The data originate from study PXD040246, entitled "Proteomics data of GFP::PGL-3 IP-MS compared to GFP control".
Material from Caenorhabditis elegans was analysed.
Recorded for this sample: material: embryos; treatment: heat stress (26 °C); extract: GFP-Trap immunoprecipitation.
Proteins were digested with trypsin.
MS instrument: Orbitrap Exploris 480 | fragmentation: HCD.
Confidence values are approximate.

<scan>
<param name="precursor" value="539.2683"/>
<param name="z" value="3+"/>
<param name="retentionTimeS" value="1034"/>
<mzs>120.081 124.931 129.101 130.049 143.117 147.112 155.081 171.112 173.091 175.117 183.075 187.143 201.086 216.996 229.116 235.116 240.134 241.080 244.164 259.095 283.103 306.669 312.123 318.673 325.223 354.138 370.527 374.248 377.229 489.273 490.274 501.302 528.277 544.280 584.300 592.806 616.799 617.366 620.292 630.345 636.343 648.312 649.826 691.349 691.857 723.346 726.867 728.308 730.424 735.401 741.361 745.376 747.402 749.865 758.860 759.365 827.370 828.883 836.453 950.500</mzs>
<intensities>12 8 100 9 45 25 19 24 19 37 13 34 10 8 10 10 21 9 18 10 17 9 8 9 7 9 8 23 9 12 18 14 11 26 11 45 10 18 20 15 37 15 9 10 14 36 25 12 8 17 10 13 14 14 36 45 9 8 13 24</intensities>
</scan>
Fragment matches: 120.08: Imm-F | 143.12: a2 | 171.11: b2 | 175.12: y1 | 318.67: y5^2 | 374.25: y3 | 489.27: y4 | 544.28: y9^2 | 584.30: y10-17^2 | 592.81: y10^2 | 636.34: y5 | 649.83: y11^2 | 691.35: y12-64^2 | 691.86: y12-64^2+i | 723.35: y12^2 | 726.87: y13-64^2 | 735.40: y6 | 749.87: y13-18^2 | 758.86: y13^2 | 759.37: y13^2+i | 836.45: y7 | 950.50: y8
Candidates, best first:
  VAM[Oxidation]NPHNTVFDAKR, 0.90
Modified residues: oxidation on M3
Formula: C69H110N22O21S
Calculated monoisotopic mass: 1614.7937 Da
Precursor error: -6.5 ppm
Explained intensity: 47%
Backbone bonds with an ion: 12 of 13
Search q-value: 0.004
Protein match: Heat shock protein hsp-1 (hsp-1, P09446)
Precursor neutral mass: 1614.783 Da
Specificity: one end was not made by the enzyme
Order not shown by the fragments: A12-K13